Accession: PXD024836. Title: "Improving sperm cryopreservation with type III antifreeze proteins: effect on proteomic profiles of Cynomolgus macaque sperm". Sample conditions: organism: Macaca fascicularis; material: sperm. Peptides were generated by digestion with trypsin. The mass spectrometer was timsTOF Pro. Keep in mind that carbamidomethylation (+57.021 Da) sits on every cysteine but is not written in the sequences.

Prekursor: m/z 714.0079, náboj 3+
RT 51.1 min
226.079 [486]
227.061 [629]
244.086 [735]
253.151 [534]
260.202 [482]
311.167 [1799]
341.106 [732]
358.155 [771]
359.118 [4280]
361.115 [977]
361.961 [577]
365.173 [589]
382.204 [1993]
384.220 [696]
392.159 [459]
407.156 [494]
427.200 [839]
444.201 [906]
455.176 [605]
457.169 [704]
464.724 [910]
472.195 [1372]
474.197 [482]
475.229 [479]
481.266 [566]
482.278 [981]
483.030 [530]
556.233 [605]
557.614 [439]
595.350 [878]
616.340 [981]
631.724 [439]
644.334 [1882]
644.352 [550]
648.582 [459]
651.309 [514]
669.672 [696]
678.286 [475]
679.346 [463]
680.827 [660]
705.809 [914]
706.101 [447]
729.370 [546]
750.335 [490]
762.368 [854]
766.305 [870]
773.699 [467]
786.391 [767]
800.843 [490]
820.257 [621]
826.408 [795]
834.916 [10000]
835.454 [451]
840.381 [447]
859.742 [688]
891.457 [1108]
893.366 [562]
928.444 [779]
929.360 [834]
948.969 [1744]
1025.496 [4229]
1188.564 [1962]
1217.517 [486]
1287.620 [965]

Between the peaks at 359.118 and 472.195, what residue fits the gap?
The peaks are 113.077 apart, matching leucine or isoleucine (L/I) with residue mass 113.084.

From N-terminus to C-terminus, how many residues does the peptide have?
Length: 19 residues.

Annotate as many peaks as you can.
{"928.444": "y8", "464.724": "y8^2+", "1025.496": "y9", "1188.564": "y10", "1287.620": "y11", "729.370": "y13^2+", "786.391": "y14^2+", "834.916": "y15^2+", "891.457": "y16^2+", "948.969": "y17^2+", "244.086": "b2", "359.118": "b3", "472.195": "b4", "826.408": "y15-17^2+", "226.079": "b2-18", "227.061": "b2-17", "341.106": "b3-18", "455.176": "b4-17", "444.201": "a4", "311.167": "internal-PNV", "358.155": "internal-EDI", "382.204": "internal-PNVA", "384.220": "internal-NVAV", "644.334": "internal-PNVAVY"}

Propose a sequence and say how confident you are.
NEDIPNVAVYPHN(+0.98)GMIDLK - probable, 90%

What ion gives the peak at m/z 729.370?
The identity of the m/z 729.370 peak is y13^2+: the last 13 residues (VAVYPHNGMIDLK), charge 2+.

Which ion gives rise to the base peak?
m/z 834.916, ion y15^2+, the last 15 residues (PNVAVYPHNGMIDLK), charge 2+.

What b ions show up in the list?
b2, b3 and b4.